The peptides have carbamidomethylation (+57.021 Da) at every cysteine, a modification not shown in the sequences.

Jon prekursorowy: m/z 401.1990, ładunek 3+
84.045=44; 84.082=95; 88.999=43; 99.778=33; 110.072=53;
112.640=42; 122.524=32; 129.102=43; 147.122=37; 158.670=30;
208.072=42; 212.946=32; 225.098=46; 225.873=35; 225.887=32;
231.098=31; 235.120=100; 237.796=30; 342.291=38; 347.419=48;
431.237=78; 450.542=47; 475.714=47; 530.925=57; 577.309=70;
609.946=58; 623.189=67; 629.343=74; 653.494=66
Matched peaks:
ion	m/z
y4	431.24
y6	629.34
b2	225.10
imm(H)	110.07
Best hit: SHPHNPTAANR
Confidence: very likely, 90%
Modifications: none; Theoretical neutral mass: 1200.5748 Da; Error: +0.3 ppm; Matched intensity: 17%; From protein: YTH domain-containing protein (G4VB52); Position in protein: 450-460; Precursor neutral mass: 1200.575 Da; Order taken from the database: S1-H2, P3-N5, P6-T7, A8-R11

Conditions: The sample derives from Schistosoma mansoni. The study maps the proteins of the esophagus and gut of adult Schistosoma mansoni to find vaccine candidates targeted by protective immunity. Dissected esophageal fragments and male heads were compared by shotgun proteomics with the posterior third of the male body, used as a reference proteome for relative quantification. Recorded for this sample: material: esophageal fragment; time: adult, 45 days after mouse infection. The proteins were cleaved with trypsin.